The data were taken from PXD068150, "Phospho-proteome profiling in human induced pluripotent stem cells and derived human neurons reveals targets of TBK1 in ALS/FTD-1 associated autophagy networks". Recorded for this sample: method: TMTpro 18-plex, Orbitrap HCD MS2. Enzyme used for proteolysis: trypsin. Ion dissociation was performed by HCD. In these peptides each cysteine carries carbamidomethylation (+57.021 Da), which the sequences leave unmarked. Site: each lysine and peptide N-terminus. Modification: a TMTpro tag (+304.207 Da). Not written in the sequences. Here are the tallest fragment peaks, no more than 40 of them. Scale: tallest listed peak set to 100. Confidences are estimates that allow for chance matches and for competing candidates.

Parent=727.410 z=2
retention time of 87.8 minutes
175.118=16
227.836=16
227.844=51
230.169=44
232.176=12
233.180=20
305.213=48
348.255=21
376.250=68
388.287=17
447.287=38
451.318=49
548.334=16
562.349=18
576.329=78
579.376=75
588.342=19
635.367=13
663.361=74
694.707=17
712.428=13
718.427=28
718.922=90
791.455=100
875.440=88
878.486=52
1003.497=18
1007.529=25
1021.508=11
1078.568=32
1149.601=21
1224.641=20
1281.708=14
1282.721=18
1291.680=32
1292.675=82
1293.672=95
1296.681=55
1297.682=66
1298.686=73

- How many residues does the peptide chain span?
  It has 8 residues.

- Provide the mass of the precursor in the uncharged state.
  Subtract 1.00728 from the m/z and multiply the result by 2: 1452.805 Da.

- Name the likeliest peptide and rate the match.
  AAESPDQK
Probability correct: 99%

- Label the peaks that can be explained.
  791.455 y4, 875.440 b6, 576.329 b3, 579.376 y2, 663.361 b4, 376.250 b1, 878.486 y5, 451.318 y1, 305.213 tag ion, 447.287 b2, 1078.568 y7, 1007.529 y6, 348.255 a1, 562.349 y2-NH3, 1003.497 b7, 548.334 a3, 635.367 a4

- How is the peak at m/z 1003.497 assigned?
  m/z 1003.497 is b7: the first 7 residues (AAESPDQ), charge 1+.

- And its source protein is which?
  Monocarboxylate transporter 1 (SLC16A1, P53985), residues 480 to 487.

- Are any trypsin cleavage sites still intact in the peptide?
  No missed cleavages.